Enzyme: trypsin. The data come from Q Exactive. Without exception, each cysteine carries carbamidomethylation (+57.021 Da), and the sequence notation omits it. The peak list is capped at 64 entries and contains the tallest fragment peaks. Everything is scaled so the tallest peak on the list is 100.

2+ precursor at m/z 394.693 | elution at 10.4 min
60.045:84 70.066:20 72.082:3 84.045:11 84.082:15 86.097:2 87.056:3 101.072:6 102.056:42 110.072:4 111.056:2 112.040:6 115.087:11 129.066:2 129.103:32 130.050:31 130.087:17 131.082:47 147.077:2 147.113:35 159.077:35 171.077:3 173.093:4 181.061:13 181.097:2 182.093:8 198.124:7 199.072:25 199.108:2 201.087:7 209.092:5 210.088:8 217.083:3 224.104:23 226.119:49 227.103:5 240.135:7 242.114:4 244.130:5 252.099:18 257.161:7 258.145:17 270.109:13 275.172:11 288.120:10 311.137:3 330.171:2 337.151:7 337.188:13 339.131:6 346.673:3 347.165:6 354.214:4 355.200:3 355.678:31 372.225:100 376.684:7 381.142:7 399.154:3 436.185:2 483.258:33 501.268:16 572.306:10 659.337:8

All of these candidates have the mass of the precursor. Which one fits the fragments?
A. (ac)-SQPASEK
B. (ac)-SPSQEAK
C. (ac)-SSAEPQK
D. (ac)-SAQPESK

Option C: (ac)-SSAEPQK.

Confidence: confident, 99%
Matched peaks:
| m/z | ion |
|---|---|
| 372.225 | y3 |
| 60.045 | S immonium |
| 226.119 | internal-PQ |
| 131.082 | internal-SA-CO |
| 102.056 | a1 |
| 159.077 | internal-SA |
| 147.113 | y1 |
| 483.258 | y4-H2O |
| 129.103 | y1-H2O |
| 130.050 | b1 |
| 199.072 | b2-H2O |
| 70.066 | P immonium |
| 258.145 | y2-NH3 |
| 130.087 | y1-NH3 |
| 501.268 | y4 |
| 84.082 | K-NH3 immonium |
| 270.109 | b3-H2O |
| 275.172 | y2 |
| 84.045 | E-H2O immonium |
| 572.306 | y5 |
| 288.120 | b3 |
| 659.337 | y6 |
| 201.087 | internal-AE |
| 198.124 | internal-PQ-CO |
| 257.161 | y2-H2O |
| 101.072 | Q immonium |
| 209.092 | internal-EP-H2O |
| 227.103 | internal-EP |
| 354.214 | y3-H2O |
| 173.093 | internal-AE-CO |
| 399.154 | b4-H2O |
| 217.083 | b2 |
| 355.200 | y3-NH3 |
| 199.108 | internal-EP-CO |
| 330.171 | y6 2+ |